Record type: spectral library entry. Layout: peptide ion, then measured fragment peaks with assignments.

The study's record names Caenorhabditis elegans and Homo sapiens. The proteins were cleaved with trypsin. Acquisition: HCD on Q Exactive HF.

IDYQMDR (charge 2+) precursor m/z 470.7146
[69.071,2]
[70.066,26]
[72.082,25]
[74.061,3]
[84.045,4] "imm(Q-NH3)"
[84.081,14]
[86.097,100] "imm(L/I)"
[87.056,3]
[88.040,3] "imm(D)"
[101.072,6] "imm(Q)"
[102.055,5]
[110.072,18]
[112.087,4] "imm(R-NH3)"
[120.081,8]
[129.103,15]
[130.086,12]
[136.076,32] "imm(Y)"
[141.102,7]
[143.118,4]
[144.102,3]
[147.113,18]
[150.103,5]
[152.071,4]
[157.097,2]
[157.133,3]
[158.093,8] "y1-NH3"
[169.098,8]
[171.113,4]
[175.119,24] "y1"
[181.097,4]
[183.113,7]
[185.092,4]
[185.165,25]
[186.125,6]
[200.140,3]
[201.123,13] "a2"
[210.044,3]
[210.065,2]
[213.160,9]
[214.119,5]
[218.150,2]
[228.134,6]
[229.118,9] "b2"
[234.145,4]
[243.095,3]
[244.166,7]
[251.102,4]
[273.119,3] "y2-NH3"
[285.155,3]
[290.147,3] "y2"
[292.130,3] "internal YQ"
[315.203,22]
[327.202,4]
[357.136,3]
[421.187,6] "y3"
[426.237,4]
[514.298,4]
[532.220,4] "y4-NH3"
[549.245,6] "y4"
[613.368,3]
[626.245,2]
[712.311,18] "y5"
[727.409,5]
[827.338,14] "y6"
P(correct): 0.99

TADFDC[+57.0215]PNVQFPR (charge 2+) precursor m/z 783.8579
[110.072,50]
[120.081,77] "imm(F)"
[129.102,43]
[130.087,31]
[133.043,13] "imm(C(cam))"
[136.076,81]
[141.102,24]
[145.097,35] "a2"
[147.113,51]
[152.071,12]
[155.082,13] "b2-H2O"
[158.093,12] "y1-NH3"
[169.098,41]
[171.113,13]
[173.092,36] "b2"
[173.128,14]
[175.119,61] "y1"
[183.113,18]
[185.092,20]
[186.124,12]
[187.108,16]
[187.144,17]
[197.128,17]
[199.109,13]
[199.181,12]
[201.124,24]
[212.103,14]
[213.087,20]
[215.139,18]
[216.098,12]
[226.119,13]
[233.132,12]
[233.164,16]
[235.108,23]
[240.135,15]
[242.150,11]
[244.094,13]
[244.166,16]
[255.146,13] "y2-NH3"
[260.107,17]
[260.197,13]
[261.160,23]
[263.103,19]
[270.109,17] "b3-H2O"
[272.171,39] "y2"
[276.166,11]
[282.182,12]
[283.144,27]
[288.118,51] "b3"
[302.725,13]
[311.139,21]
[311.174,12] "internal PNV"
[378.129,11] "internal DFD"
[419.238,21] "y3"
[437.184,16]
[547.301,15] "y4"
[659.354,16]
[857.466,100] "y7"
[997.509,21]
[998.516,36]
[1017.495,50] "y8"
[1132.529,28] "y9"
[1279.581,14] "y10"
[1394.628,13] "y11"
P(correct): 0.99

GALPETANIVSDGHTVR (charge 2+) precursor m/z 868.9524
[120.081,18]
[129.102,47]
[130.086,16]
[136.063,12]
[136.076,30]
[138.055,11]
[147.113,31]
[152.057,10]
[155.081,15] "internal TA-H2O"
[173.093,22] "internal TA"
[175.119,60] "y1"
[185.093,11]
[197.129,17]
[199.108,48] "internal PE-CO"
[200.139,18] "internal NI-CO"
[201.087,27]
[201.124,13] "internal TV"
[213.087,10]
[216.099,9]
[226.119,14]
[227.103,75] "internal PE"
[228.134,14] "internal NI"
[242.151,20] "b3"
[244.092,12]
[302.714,14]
[310.140,25] "internal PET-H2O"
[315.130,21]
[328.151,45] "internal PET"
[375.234,12] "y3"
[381.178,12]
[399.189,19] "internal PETA"
[400.219,12] "internal TANI"
[468.212,13]
[496.206,26]
[513.231,33] "internal PETAN"
[569.316,100] "y5"
[583.244,10]
[598.315,10]
[626.314,30] "internal PETANI"
[661.586,9]
[676.288,12]
[684.336,17] "y6"
[734.313,10]
[739.369,22] "y14-H2O^2+"
[748.379,56] "y14^2+"
[771.377,83] "y7"
[811.841,10]
[812.354,13]
[819.467,9]
[847.703,30]
[848.032,12]
[848.374,9]
[918.409,31]
[920.424,10]
[960.427,10]
[983.532,36] "y9"
[1097.572,66] "y10"
[1168.609,48] "y11"
[1269.657,49] "y12"
[1310.548,12]
[1398.705,18] "y13"
[1477.706,10]
[1495.751,72] "y14"
[1496.733,34]
P(correct): 0.99

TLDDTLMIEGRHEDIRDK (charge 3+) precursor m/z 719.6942
[169.133,4]
[171.113,5]
[173.129,6]
[175.120,14]
[185.092,7]
[185.128,4]
[185.165,6]
[187.126,6]
[187.144,100] "a2"
[201.124,11] "internal LD-CO"
[213.087,9]
[213.160,6]
[215.139,26] "b2"
[216.098,6]
[218.150,5]
[223.108,5]
[226.118,5]
[228.135,5]
[229.120,9] "internal LD"
[243.135,5] "internal IE"
[244.135,5]
[244.165,5]
[260.196,6]
[261.091,4]
[261.157,6]
[302.723,6]
[318.178,7]
[330.166,6] "b3"
[342.130,5]
[403.230,8]
[431.263,6]
[445.193,6] "b4"
[458.271,7]
[531.326,37] "y4"
[563.290,11] "y9^2+"
[619.304,4] "y10-NH3^2+"
[622.319,5]
[646.354,4] "y5"
[659.373,6]
[659.484,5]
[684.360,12] "y11^2+"
[693.322,5]
[701.360,4]
[710.841,5]
[749.874,16] "y12^2+"
[806.417,12] "y13^2+"
[841.399,6]
[850.395,7]
[856.940,23] "y14^2+"
[898.919,7]
[907.912,13]
[908.426,10]
[910.534,6]
[914.447,11] "y15^2+"
[962.965,9] "y16-H2O^2+"
[963.448,13] "y16-NH3^2+"
[968.468,11]
[970.446,5]
[971.968,57] "y16^2+"
[1028.502,8] "y17^2+"
[1182.558,6]
[1225.603,5]
[1297.582,5]
[1412.611,14]
P(correct): 0.99

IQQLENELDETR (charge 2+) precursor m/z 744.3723
[110.072,79]
[120.081,56]
[127.087,20]
[129.066,23]
[129.102,88]
[130.087,52]
[131.118,35]
[136.076,100]
[141.102,19]
[143.081,27]
[143.118,18]
[147.113,92]
[157.098,28]
[169.097,80]
[171.076,22]
[173.128,27]
[175.119,71] "y1"
[183.149,26]
[185.092,24]
[185.165,49]
[186.088,19]
[187.107,25]
[197.129,30]
[200.139,17]
[201.123,49]
[213.087,17]
[213.160,42]
[214.155,18] "a2"
[215.139,18]
[216.098,18]
[218.150,36]
[225.124,28] "b2-NH3"
[226.083,18]
[226.119,25]
[228.134,24]
[229.117,27]
[238.119,36]
[240.098,27]
[240.135,41]
[242.150,87] "b2"
[254.113,20]
[257.123,18]
[258.145,39]
[276.162,37] "y2"
[282.181,21]
[321.158,40]
[339.166,61]
[370.208,27] "b3"
[395.206,32]
[405.212,42] "y3"
[420.224,26]
[438.236,37]
[490.252,40]
[502.252,55]
[520.237,21] "y4"
[651.393,17]
[658.842,18]
[876.413,36] "y7"
[931.508,27]
[979.497,88]
[1005.460,45] "y8"
[1118.531,50] "y9"
[1229.568,25] "y10-NH3"
[1246.596,44] "y10"
P(correct): 0.99

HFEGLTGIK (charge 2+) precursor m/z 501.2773
[70.066,10]
[72.081,19]
[74.061,6] "imm(T)"
[84.045,7] "imm(E-H2O)"
[84.082,25] "imm(K-NH3)"
[86.097,100] "imm(L/I)"
[88.040,5]
[100.077,4]
[101.072,9]
[102.056,8] "imm(E)"
[110.072,79] "imm(H)"
[120.081,13] "imm(F)"
[129.067,8]
[129.102,36] "y1-H2O"
[130.086,25] "y1-NH3"
[136.075,10]
[138.066,5]
[141.103,6]
[143.118,12] "internal GL-CO"
[145.097,4]
[147.113,41] "y1"
[152.071,4]
[155.082,4]
[157.098,4]
[157.134,6]
[159.077,4] "internal TG"
[159.114,8]
[171.113,4] "internal GL"
[173.093,6]
[173.129,5]
[175.119,20]
[183.076,4]
[183.114,7]
[185.093,5]
[187.109,7]
[197.130,5] "internal LT-H2O"
[199.181,15]
[200.141,5]
[201.125,7] "y4-NH3^2+"
[211.109,6]
[214.120,8]
[215.140,5] "internal LT"
[218.152,4]
[227.176,8]
[228.134,25]
[242.152,5]
[244.095,6]
[257.139,18] "a2"
[260.198,6] "y2"
[284.205,5]
[285.134,19] "b2"
[296.198,5]
[317.219,4] "y3"
[334.165,8] "b6-H2O^2+"
[396.169,6] "b3-H2O"
[418.209,5]
[418.267,5] "y4"
[471.200,6] "b4"
[533.235,9]
[588.381,6]
[661.292,5]
[717.416,7] "y7"
[742.358,10] "b7"
[864.486,8] "y8"
P(correct): 0.99